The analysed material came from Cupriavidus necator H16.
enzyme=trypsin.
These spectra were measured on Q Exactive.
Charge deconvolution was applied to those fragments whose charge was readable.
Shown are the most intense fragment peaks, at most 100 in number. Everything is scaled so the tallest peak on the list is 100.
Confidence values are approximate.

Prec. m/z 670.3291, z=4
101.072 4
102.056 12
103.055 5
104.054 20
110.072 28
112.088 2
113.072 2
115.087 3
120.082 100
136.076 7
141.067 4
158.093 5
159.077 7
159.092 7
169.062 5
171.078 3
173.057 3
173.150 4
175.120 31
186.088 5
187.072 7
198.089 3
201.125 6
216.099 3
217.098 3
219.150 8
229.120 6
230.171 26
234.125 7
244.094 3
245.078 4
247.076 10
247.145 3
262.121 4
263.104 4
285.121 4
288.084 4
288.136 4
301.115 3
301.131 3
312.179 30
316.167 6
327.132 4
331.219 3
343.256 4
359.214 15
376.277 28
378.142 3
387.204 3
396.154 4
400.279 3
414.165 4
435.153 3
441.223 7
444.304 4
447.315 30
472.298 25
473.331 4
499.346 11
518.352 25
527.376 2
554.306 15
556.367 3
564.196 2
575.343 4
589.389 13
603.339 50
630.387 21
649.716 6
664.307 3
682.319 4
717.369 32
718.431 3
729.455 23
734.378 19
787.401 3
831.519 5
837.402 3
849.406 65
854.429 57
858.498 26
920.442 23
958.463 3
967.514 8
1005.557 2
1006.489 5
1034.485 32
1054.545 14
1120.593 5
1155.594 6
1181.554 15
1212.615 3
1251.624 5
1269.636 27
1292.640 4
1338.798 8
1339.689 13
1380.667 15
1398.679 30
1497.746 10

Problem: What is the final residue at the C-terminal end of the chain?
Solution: R (arginine).

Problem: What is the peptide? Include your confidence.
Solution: (+229.16)-ELMMDANFVEGGTSIHYLEHR
Probability correct: 99%
Other candidates: none close

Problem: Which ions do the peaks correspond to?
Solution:
175.120,y1
312.179,y2
441.223,y3
554.306,y4
717.369,y5
854.429,y6
967.514,y7
1054.545,y8
1155.594,y9
1212.615,y10
1269.636,y11
1398.679,y12
1497.746,y13
359.214,b1
472.298,b2
603.339,b3
734.378,b4
849.406,b5
920.442,b6
1034.485,b7
1181.554,b8
158.093,y1-NH3
837.402,y6-NH3
1251.624,y11-H2O
1380.667,y12-H2O
331.219,a1
444.304,a2
575.343,a3
1006.489,a7
141.067,int GT-H2O
159.077,int GT
186.088,int AN
187.072,int DA
198.089,int GGT-H2O
201.125,int SI
216.099,int GGT
219.150,int FV-CO
229.120,int VE
234.125,int NF-CO
244.094,int EGG
247.076,int MD
247.145,int FV
262.121,int NF
301.115,int DAN
301.131,int HY
102.056,immonium E
104.054,immonium M
110.072,immonium H
112.088,immonium R-NH3
120.082,immonium F
136.076,immonium Y
230.171,cleaved tag